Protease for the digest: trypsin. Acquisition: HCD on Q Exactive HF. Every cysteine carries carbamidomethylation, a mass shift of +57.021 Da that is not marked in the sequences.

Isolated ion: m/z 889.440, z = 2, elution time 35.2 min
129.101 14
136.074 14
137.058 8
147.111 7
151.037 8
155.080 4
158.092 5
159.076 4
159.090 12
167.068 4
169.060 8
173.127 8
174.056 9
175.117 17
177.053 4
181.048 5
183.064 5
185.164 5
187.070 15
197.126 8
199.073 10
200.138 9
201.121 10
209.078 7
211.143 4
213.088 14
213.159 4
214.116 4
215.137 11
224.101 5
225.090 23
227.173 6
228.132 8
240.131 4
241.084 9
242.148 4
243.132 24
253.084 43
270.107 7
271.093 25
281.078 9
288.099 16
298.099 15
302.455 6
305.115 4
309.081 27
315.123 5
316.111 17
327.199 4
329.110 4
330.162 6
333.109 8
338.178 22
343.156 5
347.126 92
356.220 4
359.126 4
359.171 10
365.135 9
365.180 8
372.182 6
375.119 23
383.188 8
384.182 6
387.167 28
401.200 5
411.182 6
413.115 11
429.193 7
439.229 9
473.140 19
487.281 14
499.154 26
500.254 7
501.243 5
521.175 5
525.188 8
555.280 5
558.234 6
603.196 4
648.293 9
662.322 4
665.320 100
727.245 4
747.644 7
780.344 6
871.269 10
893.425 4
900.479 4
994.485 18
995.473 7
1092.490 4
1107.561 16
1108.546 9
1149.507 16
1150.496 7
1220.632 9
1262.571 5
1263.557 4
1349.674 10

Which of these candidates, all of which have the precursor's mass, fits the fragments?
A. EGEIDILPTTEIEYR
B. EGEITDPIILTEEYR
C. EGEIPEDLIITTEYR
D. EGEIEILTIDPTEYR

D = EGEIEILTIDPTEYR.

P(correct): 0.90
Peaks accounted for: 136.074 (immonium Y) | 158.092 (y1-NH3) | 159.076 (a2) | 169.060 (b2-H2O) | 175.117 (y1) | 187.070 (b2) | 298.099 (b3-H2O) | 316.111 (b3) | 330.162 (int TID) | 338.178 (y2) | 401.200 (a4) | 411.182 (b4-H2O) | 429.193 (b4) | 558.234 (b5) | 648.293 (y5-NH3) | 665.320 (y5) | 780.344 (y6) | 893.425 (y7) | 994.485 (y8) | 1107.561 (y9) | 1220.632 (y10) | 1349.674 (y11)